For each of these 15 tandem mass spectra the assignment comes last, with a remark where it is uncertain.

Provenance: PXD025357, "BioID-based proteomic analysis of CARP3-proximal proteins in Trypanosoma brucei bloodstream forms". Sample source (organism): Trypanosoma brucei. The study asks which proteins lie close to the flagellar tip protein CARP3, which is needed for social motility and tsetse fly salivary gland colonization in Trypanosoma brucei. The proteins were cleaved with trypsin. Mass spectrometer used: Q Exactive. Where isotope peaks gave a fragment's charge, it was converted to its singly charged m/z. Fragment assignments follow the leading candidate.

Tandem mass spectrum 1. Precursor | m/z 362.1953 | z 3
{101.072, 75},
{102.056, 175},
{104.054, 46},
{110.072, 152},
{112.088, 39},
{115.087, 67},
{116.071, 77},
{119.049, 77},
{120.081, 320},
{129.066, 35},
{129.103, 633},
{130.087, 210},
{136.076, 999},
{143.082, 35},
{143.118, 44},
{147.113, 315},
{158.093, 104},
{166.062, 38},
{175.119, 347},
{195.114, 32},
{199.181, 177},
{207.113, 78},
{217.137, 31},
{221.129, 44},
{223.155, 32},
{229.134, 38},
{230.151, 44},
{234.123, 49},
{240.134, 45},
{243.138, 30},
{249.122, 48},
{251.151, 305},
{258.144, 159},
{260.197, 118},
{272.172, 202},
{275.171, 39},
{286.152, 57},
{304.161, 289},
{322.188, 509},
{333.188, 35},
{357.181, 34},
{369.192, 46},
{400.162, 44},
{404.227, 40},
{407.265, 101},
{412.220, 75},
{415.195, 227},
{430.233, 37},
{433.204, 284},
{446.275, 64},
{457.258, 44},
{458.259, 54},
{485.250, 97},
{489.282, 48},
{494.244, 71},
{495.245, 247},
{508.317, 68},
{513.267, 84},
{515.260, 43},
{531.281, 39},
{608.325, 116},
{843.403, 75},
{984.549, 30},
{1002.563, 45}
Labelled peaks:
m/z 147.11: y1 +K
m/z 260.20: y2 +L
m/z 407.27: y3 +F
m/z 508.32: y4 +T
m/z 230.15: b2 +TK
m/z 430.23: b4 +EA
m/z 129.10: y1-H2O
m/z 130.09: y1-NH3
m/z 412.22: b4-H2O
m/z 513.27: b5-CH4SO
m/z 102.06: immonium E
m/z 104.05: immonium M
m/z 120.08: immonium F
Best hit: TKEAM[Oxidation]TFLK, 95%
Mass error: +0.6 ppm; Share of listed intensity explained: 27%

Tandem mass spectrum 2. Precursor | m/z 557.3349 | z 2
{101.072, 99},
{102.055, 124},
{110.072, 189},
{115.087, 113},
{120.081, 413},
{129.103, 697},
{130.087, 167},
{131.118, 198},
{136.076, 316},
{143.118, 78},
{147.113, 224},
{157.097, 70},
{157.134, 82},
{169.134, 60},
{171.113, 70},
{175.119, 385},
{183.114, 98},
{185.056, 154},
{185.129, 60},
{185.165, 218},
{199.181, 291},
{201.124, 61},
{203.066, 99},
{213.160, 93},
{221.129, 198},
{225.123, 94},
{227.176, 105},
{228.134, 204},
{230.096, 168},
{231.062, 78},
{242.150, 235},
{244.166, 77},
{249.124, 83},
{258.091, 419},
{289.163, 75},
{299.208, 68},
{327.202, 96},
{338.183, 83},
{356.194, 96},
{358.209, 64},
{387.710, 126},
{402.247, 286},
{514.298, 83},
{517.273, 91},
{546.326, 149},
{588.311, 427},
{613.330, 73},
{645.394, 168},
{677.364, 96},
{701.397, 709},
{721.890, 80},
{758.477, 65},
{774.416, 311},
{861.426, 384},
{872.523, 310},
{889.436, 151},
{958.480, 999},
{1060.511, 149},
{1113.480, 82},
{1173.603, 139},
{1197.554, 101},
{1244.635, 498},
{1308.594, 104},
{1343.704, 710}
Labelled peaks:
m/z 147.11: y1 +K
m/z 546.33: y5
m/z 645.39: y6 +V
m/z 758.48: y7 +I
m/z 872.52: y8 +N
m/z 242.15: b2 +LQ
m/z 356.19: b3 +N
m/z 129.10: y1-H2O
m/z 130.09: y1-NH3
m/z 225.12: b2-NH3
m/z 338.18: b3-H2O
m/z 101.07: immonium Q
Best hit: LQNIVTNAIK, 90%
Mass error: -0.1 ppm; Share of listed intensity explained: 19%

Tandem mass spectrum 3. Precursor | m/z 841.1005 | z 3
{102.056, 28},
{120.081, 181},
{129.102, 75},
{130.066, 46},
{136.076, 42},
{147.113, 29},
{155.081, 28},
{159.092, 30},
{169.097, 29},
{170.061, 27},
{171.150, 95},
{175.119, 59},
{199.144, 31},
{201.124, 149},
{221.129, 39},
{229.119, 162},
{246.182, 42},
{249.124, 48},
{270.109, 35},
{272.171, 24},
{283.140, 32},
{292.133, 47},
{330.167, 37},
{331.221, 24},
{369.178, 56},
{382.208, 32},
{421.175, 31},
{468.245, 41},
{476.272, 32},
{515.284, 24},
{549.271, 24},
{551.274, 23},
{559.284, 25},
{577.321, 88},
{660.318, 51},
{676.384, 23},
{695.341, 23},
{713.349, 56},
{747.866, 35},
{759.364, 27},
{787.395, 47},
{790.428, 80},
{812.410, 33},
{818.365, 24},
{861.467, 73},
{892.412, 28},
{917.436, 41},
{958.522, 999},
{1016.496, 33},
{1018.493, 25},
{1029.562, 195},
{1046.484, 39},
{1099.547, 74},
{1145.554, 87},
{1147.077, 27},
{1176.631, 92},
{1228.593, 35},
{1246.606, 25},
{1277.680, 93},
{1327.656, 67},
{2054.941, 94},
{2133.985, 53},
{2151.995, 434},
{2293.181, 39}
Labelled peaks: no ion series assigned
Best hit: not identified

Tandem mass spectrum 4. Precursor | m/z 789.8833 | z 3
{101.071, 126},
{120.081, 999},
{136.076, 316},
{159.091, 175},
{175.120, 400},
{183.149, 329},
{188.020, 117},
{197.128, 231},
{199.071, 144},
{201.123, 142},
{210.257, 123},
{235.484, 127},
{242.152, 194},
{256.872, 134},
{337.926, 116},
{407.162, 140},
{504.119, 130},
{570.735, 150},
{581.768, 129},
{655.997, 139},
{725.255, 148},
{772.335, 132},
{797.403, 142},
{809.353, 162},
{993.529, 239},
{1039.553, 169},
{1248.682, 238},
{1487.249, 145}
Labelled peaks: no ion series assigned
Best hit: none found

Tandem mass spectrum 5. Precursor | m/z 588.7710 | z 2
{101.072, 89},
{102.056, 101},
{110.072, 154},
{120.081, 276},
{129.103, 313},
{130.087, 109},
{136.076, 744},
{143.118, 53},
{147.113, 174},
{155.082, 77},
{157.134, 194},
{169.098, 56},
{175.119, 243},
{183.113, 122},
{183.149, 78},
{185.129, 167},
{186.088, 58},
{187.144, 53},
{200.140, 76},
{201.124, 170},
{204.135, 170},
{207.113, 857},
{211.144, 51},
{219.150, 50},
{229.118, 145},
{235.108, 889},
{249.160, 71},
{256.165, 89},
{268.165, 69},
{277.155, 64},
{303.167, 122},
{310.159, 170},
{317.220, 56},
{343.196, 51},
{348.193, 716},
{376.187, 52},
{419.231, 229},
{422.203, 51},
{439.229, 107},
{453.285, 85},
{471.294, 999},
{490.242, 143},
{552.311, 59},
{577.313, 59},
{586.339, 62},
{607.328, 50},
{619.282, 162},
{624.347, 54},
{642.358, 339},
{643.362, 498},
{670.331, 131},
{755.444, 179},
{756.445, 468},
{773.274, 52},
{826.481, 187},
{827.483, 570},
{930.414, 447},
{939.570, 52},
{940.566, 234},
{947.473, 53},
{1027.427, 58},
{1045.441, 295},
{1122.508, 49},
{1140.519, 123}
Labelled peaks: no ion series assigned
Best hit: unknown

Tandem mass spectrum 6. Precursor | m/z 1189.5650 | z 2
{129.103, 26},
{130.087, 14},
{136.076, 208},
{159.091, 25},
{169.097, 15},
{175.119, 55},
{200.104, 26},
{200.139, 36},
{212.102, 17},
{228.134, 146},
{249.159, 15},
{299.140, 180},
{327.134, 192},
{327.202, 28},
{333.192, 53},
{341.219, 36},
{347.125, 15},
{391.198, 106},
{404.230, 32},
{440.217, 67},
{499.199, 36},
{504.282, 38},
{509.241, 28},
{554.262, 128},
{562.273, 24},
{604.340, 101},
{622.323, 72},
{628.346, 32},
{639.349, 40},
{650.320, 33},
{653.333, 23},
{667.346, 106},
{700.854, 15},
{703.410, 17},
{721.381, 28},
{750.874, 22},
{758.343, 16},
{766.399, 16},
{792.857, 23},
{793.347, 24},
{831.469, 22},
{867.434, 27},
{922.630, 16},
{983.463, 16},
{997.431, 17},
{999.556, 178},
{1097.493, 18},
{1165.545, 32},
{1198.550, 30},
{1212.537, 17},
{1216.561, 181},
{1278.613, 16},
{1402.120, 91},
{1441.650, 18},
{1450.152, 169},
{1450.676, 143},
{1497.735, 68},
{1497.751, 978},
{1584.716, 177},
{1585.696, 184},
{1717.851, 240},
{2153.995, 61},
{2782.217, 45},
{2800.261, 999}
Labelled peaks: no ion series assigned
Best hit: no reliable match

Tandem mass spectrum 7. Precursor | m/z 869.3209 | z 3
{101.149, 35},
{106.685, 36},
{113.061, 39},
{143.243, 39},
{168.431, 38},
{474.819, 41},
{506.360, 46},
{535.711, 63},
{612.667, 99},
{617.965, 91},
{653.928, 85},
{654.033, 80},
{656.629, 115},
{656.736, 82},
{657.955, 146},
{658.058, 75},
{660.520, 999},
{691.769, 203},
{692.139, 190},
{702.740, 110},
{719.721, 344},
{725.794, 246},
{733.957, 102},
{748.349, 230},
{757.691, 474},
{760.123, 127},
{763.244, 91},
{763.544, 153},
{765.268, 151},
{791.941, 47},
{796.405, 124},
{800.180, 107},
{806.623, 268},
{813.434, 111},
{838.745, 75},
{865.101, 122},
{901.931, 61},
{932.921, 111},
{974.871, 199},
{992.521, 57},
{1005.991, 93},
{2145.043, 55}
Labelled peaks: no ion series assigned
Best hit: no confident match

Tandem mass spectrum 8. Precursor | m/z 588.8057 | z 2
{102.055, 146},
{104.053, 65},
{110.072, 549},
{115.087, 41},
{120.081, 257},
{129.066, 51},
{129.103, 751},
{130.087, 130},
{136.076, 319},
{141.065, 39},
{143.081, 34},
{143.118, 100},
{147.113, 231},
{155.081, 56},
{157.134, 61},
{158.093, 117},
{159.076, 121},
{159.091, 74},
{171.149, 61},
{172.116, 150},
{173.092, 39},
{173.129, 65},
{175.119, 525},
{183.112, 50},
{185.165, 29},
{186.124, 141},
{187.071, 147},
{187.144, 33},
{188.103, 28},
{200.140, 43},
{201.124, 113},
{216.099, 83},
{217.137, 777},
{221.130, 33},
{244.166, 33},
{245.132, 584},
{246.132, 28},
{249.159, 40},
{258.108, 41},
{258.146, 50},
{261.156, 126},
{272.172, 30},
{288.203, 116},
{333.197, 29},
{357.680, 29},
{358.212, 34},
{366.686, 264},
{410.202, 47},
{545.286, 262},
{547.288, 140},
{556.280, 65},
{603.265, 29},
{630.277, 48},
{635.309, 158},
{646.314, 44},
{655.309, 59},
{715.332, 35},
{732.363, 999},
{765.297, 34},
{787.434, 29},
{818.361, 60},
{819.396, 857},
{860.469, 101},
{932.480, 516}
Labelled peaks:
m/z 175.12: y1 +R
m/z 635.31: y6
m/z 732.36: y7 +P
m/z 366.69: y7(2+)
m/z 819.40: y8 +S
m/z 410.20: y8(2+)
m/z 932.48: y9 +I
m/z 245.13: b2 +ML
m/z 358.21: b3 +I
m/z 158.09: y1-NH3
m/z 715.33: y7-NH3
m/z 357.68: y7-H2O(2+)
m/z 217.14: a2
m/z 155.08: int. PG
m/z 173.13: int. IS-CO
m/z 183.11: int. IS-H2O
m/z 201.12: int. IS
m/z 104.05: immonium M
Best hit: MLISPGSSTQR, 85%
Mass error: -0.0 ppm; Share of listed intensity explained: 51%

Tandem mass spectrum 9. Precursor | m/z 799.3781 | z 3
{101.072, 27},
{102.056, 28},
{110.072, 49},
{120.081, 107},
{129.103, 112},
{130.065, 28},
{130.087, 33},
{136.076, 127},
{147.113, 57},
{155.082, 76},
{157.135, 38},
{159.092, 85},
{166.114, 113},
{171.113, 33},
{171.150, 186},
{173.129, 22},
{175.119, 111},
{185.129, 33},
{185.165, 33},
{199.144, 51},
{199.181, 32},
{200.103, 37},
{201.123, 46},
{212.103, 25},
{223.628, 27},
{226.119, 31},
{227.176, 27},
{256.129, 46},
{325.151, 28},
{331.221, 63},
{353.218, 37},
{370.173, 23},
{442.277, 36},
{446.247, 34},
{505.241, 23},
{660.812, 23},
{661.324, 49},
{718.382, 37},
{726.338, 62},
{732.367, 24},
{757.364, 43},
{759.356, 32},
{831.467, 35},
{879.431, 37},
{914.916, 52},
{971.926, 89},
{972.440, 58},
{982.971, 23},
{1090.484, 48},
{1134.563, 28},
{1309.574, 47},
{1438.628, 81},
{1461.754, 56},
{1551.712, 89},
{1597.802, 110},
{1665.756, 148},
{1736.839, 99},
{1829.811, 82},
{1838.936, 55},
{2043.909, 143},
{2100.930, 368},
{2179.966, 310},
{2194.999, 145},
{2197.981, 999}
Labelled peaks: no ion series assigned
Best hit: no peptide assigned

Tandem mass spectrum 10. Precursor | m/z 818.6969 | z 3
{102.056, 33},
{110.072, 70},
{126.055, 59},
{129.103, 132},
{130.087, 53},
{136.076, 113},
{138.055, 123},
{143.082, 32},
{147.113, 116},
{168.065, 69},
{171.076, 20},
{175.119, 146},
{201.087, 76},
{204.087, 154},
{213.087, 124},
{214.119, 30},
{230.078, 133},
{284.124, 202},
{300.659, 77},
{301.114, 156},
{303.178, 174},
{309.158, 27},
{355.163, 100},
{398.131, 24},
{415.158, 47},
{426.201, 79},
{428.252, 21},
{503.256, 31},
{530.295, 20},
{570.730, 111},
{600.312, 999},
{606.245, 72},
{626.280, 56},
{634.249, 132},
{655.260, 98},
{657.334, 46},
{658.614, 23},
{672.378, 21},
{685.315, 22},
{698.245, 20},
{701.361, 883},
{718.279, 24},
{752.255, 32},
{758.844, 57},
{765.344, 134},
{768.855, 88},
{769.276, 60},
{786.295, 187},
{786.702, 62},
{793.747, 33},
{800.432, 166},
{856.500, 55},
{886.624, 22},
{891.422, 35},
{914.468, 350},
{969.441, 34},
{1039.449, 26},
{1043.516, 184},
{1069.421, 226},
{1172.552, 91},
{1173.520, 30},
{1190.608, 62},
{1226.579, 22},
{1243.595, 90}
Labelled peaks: no ion series assigned
Best hit: not identified

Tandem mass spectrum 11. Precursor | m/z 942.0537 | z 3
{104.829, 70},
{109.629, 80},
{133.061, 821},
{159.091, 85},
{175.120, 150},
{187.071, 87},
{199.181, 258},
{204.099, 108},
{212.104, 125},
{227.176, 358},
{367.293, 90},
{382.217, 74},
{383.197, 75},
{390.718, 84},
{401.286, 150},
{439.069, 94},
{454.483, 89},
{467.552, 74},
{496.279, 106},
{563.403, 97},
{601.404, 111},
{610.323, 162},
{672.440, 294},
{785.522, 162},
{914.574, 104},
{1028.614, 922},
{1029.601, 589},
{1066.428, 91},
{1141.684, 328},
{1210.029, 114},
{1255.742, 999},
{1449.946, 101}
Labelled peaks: no ion series assigned
Best hit: no peptide assigned

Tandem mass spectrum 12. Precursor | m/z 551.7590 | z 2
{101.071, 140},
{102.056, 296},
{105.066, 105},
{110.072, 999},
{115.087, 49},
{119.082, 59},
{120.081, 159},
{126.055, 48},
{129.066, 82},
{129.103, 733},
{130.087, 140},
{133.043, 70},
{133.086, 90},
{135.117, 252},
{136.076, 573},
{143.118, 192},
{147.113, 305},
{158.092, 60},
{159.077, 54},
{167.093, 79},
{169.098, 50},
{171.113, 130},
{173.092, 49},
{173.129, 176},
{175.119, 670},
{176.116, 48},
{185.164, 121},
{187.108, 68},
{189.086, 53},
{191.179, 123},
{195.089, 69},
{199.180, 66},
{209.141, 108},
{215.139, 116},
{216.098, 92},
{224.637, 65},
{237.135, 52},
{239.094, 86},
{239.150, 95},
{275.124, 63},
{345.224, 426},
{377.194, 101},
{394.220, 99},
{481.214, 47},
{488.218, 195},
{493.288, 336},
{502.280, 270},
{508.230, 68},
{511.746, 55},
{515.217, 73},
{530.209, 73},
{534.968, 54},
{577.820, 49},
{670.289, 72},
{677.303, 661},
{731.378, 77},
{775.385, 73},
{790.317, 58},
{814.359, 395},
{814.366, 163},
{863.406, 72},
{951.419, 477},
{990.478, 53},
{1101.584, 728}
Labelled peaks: no ion series assigned
Best hit: no peptide assigned

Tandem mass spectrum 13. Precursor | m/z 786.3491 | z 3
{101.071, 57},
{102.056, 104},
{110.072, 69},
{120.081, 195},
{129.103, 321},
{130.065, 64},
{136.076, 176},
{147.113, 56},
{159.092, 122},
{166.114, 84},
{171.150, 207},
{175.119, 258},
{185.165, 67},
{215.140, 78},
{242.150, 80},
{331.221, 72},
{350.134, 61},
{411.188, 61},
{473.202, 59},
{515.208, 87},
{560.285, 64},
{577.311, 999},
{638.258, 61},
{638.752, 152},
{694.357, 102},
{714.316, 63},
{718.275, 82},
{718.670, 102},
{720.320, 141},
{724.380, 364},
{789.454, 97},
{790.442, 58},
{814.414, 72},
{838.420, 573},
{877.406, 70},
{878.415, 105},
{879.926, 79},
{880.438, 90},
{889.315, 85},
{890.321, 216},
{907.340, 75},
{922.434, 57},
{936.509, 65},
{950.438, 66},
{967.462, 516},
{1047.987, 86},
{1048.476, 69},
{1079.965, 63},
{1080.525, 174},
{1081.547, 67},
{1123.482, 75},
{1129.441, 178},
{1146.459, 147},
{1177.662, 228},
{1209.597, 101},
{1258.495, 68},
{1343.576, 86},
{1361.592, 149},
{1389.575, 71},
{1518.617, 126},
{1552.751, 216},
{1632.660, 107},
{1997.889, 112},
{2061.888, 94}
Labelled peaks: no ion series assigned
Best hit: no peptide assigned

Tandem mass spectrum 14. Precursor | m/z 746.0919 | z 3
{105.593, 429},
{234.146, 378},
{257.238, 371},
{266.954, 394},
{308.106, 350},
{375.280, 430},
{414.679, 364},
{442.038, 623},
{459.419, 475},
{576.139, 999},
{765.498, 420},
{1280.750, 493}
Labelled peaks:
m/z 234.15: y2 +SK
m/z 1280.75: y12
Best hit: QASGEAVLTVLSLLADHAILSK, 60%

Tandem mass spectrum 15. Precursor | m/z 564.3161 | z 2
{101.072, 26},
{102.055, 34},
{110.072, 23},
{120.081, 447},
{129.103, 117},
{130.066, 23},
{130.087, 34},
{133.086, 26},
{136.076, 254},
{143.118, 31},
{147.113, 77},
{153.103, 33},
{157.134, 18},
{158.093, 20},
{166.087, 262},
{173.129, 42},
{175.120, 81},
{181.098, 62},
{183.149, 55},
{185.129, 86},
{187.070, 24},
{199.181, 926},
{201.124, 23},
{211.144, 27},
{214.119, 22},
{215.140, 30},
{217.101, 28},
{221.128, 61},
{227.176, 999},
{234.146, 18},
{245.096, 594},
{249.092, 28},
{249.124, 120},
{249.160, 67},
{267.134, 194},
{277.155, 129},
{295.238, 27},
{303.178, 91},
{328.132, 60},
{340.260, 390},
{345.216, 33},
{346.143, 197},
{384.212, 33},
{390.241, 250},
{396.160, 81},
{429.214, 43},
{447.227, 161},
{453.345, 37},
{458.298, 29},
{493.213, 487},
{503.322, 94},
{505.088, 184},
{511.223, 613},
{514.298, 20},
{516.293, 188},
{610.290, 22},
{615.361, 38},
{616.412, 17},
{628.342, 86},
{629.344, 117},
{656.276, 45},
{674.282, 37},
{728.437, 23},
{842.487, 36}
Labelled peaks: no ion series assigned
Best hit: unidentified